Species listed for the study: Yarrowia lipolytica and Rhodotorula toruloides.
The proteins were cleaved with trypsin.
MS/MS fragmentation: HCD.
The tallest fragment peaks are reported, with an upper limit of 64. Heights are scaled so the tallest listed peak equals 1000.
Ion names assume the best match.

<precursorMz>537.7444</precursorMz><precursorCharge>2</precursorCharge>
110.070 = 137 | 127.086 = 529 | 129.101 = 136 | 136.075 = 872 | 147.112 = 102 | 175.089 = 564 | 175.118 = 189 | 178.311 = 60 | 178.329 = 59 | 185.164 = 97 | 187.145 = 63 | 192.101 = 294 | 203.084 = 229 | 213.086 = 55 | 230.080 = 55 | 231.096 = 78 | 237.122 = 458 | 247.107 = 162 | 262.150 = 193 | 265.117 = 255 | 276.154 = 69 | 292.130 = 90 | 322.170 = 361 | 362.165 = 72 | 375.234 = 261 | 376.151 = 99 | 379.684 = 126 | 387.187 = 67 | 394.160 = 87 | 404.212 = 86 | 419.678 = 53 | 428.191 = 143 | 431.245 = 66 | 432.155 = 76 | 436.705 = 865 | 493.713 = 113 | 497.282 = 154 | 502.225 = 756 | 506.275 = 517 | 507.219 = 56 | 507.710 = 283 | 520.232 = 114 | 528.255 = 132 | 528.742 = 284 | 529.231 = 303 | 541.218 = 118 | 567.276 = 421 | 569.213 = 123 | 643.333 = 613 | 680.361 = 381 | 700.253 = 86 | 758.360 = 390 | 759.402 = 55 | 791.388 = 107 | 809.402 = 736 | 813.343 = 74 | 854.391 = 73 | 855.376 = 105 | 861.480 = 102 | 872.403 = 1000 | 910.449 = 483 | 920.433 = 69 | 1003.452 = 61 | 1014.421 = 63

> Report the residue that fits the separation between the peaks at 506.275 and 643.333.
The residue matching the gap of 137.058 is histidine (H), residue mass 137.059.

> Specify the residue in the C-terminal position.
R, arginine.

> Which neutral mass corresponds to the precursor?
It is 1073.474 Da, since (m/z − 1.00728) × 2 gives that value.

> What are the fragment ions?
175.118 y1+ +R, 262.150 y2+ +S, 375.234 y3+ +L, 506.275 y4+ +M, 643.333 y5+ +H, 322.170 y5++, 758.360 y6+ +D, 379.684 y6++, 872.403 y7+ +N, 436.705 y7++, 1003.452 y8+ +M, 502.225 y8++, 203.084 b2+ +AM, 432.155 b4+ +ND, 569.213 b5+ +H, 700.253 b6+ +M, 813.343 b7+ +L, 854.391 y7-H2O+, 855.376 y7-NH3+, 428.191 y7-NH3++, 493.713 y8-NH3++, 175.089 a2+, 541.218 a5+, 528.742 p-H2O++, 529.231 p-NH3++, 110.070 imm. H

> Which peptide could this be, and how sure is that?
* AMNDHMLSR [99%]

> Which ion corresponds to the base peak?
m/z 872.403 is y7+: the last 7 residues (NDHMLSR), charge 1+.

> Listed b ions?
b2, b4, b5, b6 and b7.

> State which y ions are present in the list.
y1, y2, y3, y4, y5, y6, y7 and y8.

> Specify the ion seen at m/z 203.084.
m/z 203.084 represents b2+, namely the first 2 residues (AM), charge 1+.